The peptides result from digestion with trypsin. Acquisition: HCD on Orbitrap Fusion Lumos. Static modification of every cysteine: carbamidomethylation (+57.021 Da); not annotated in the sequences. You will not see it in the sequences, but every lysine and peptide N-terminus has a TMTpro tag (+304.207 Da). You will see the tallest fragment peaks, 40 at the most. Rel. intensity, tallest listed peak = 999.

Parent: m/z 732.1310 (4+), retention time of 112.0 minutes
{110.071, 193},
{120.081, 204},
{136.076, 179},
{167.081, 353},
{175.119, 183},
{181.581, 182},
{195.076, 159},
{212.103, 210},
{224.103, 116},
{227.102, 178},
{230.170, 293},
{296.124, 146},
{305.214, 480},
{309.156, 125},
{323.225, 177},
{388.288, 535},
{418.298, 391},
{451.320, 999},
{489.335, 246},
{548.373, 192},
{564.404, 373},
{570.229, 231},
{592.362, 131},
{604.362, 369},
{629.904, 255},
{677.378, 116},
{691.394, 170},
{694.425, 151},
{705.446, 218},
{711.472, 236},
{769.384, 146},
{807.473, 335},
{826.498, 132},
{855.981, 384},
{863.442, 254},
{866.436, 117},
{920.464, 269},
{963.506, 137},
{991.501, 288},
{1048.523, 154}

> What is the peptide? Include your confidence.
#1 LADSGDGAGPS(ph)PEEKDFLK - 0.99

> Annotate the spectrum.
120.081 imm(F) | 227.102 internal PE | 305.214 tag ion | 418.298 b1 | 451.320 y1 | 489.335 b2 | 564.404 y2 | 604.362 b3 | 629.904 y5++ | 677.378 internal EKD | 691.394 b4 | 694.425 y6++ | 711.472 y3 | 807.473 y8++ | 826.498 y4 | 863.442 b6 | 920.464 b7 | 963.506 a8 | 991.501 b8 | 1048.523 b9

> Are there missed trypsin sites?
1 missed: after K15.